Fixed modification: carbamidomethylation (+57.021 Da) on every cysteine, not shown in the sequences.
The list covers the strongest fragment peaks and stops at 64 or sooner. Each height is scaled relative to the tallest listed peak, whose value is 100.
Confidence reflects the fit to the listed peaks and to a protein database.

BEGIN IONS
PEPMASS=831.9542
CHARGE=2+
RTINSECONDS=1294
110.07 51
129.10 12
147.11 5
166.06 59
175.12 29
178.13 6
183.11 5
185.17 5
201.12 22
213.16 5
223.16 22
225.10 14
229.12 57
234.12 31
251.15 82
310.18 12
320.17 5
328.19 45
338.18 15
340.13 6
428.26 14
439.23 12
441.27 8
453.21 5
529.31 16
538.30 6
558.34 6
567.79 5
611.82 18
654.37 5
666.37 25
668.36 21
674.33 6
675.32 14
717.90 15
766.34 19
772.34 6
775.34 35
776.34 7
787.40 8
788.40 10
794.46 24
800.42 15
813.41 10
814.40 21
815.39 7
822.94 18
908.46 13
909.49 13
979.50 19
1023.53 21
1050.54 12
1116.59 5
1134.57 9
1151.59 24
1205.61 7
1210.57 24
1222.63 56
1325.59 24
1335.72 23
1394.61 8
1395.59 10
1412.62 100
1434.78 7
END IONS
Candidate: EVVIAQNDKHTGPVR, 0.99
Molecular formula: C71H119N23O23 | Precursor error: +5.4 ppm | Bond coverage: 11 of 14 | Protein's organism: Homo sapiens | Observed mass: 1661.894 Da | Order not shown by the fragments: E1-V2, G12-V14
What each peak is: 110.07 Imm-H | 175.12 y1 | 185.17 int(VI-28) | 201.12 a2 | 213.16 int(VI) | 229.12 b2 | 310.18 b3-18 | 328.19 b3 | 428.26 y4 | 441.27 b4 | 529.31 y5 | 567.79 b10^2 | 611.82 y11^2 | 666.37 y6 | 668.36 y12^2 | 717.90 y13^2 | 794.46 y7 | 822.94 prec-18^2 | 909.49 y8 | 1023.53 y9 | 1116.59 b10-18 | 1151.59 y10 | 1205.61 y11-17 | 1222.63 y11 | 1335.72 y12 | 1434.78 y13
Likely interfering peptide: IHSDCAANQQVTYR (2+), giving 251.15 b2 | 338.18 b3 | 439.23 y3 | 453.21 b4 | 538.30 y4 | 908.46 y7 | 979.50 y8 | 1050.54 y9 | 1210.57 y10 | 1325.59 b12 | 1412.62 y12

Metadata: The origin of the sample is Homo sapiens. The sample: material: liver tissue; method: LC-MS/MS, Q Exactive HF. Protease used: trypsin. Fragmentation was done with HCD.